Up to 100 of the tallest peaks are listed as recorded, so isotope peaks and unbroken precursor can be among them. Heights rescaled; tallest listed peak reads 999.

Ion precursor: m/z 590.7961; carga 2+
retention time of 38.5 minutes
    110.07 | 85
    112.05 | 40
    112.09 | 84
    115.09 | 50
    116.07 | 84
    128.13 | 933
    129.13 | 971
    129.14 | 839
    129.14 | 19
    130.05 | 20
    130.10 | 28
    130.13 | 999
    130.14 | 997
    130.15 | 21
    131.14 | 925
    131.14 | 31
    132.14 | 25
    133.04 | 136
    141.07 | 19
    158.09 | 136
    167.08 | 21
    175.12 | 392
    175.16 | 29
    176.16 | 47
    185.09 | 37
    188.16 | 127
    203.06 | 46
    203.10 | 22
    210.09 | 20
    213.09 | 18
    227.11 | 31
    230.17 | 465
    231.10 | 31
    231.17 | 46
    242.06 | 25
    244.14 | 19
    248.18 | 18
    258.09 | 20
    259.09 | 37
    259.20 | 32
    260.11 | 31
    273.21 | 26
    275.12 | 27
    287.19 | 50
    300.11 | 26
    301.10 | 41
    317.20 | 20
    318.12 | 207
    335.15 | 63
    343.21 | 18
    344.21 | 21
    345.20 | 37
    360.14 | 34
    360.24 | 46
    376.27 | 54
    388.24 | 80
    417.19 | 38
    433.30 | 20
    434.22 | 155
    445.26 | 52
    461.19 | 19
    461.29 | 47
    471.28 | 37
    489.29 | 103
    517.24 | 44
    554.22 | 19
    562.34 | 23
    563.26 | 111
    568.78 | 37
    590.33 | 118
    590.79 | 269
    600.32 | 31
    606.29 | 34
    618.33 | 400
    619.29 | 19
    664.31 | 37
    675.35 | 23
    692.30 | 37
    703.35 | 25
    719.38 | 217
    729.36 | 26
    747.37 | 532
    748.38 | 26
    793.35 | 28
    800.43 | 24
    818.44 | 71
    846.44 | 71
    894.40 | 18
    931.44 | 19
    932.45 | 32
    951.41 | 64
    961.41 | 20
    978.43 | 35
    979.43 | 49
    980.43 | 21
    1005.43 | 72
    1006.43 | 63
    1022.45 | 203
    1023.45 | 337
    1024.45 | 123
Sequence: [+229.1629]-GTTEEVC[+57.0215]R (prob. 99%)
Matched intensity: 80%
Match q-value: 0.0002
Order not shown by the fragments: none
Marked peaks: {"175.12": "y1", "335.15": "y2", "434.22": "y3", "563.26": "y4", "692.30": "y5", "793.35": "y6", "894.40": "y7", "287.19": "b1", "388.24": "b2", "489.29": "b3", "618.33": "b4", "747.37": "b5", "846.44": "b6", "158.09": "y1-NH3", "318.12": "y2-NH3", "417.19": "y3-NH3", "471.28": "b3-H2O", "600.32": "b4-H2O", "729.36": "b5-H2O", "259.20": "a1", "360.24": "a2", "461.29": "a3", "719.38": "a5", "818.44": "a6", "590.79": "p++", "185.09": "internal-TT-H2O", "203.10": "internal-TT", "213.09": "internal-TE-H2O", "231.10": "internal-TE", "259.09": "internal-EE", "260.11": "internal-VC[+57.0215]", "360.14": "internal-TEE", "461.19": "internal-TTEE", "112.09": "immonium R-NH3", "133.04": "immonium C(cam)", "230.17": "cleaved tag", "128.13": "reporter ion", "129.13": "reporter ion", "129.14": "reporter ion", "129.14": "reporter ion", "130.13": "reporter ion", "130.14": "reporter ion", "130.15": "reporter ion", "131.14": "reporter ion", "131.14": "reporter ion", "132.14": "reporter ion M+1", "231.17": "cleaved tag M+1", "748.38": "b5 M+1"}

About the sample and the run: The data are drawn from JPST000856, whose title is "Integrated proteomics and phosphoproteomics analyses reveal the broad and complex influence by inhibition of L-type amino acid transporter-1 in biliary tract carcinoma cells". organism=Homo sapiens. Sample details: strain: KKU-213; material: biliary tract cancer cells; extract: whole proteome. The peptides come from proteins digested with trypsin. Spectra from Q Exactive.